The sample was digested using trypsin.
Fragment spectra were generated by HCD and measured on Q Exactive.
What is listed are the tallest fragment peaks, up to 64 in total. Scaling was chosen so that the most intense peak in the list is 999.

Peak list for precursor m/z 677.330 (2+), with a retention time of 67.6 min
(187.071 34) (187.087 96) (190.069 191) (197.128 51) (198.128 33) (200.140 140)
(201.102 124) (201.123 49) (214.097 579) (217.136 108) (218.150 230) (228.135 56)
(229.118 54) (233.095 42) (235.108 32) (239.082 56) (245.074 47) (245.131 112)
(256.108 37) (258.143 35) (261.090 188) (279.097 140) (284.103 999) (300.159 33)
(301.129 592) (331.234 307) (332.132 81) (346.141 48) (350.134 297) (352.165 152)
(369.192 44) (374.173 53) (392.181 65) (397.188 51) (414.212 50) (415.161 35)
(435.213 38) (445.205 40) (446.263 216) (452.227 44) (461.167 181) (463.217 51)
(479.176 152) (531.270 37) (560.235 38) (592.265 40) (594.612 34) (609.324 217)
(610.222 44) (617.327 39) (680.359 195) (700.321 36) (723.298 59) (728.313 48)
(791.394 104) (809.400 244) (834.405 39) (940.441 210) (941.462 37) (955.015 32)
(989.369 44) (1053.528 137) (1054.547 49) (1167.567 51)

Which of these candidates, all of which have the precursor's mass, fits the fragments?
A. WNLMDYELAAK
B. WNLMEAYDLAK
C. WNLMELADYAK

Answer: B, WNLMEAYDLAK.

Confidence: 99%
Labelled peaks: 200.140 [y2-18], 201.123 [y2-17], 217.136 [int. LM-28], 218.150 [y2], 228.135 [int. NL], 229.118 [int. DL], 233.095 [int. ME-28], 235.108 [int. AY], 245.131 [int. LM], 261.090 [int. ME], 279.097 [int. YD], 284.103 [b2-17], 301.129 [b2], 331.234 [y3], 350.134 [int. AYD], 374.173 [int. LME], 392.181 [int. YDL], 397.188 [b3-17], 414.212 [b3], 446.263 [y4], 463.217 [int. AYDL], 479.176 [int. EAYD], 609.324 [y5], 680.359 [y6], 728.313 [b6-17], 791.394 [y7-18], 809.400 [y7], 940.441 [y8], 1053.528 [y9], 1167.567 [y10]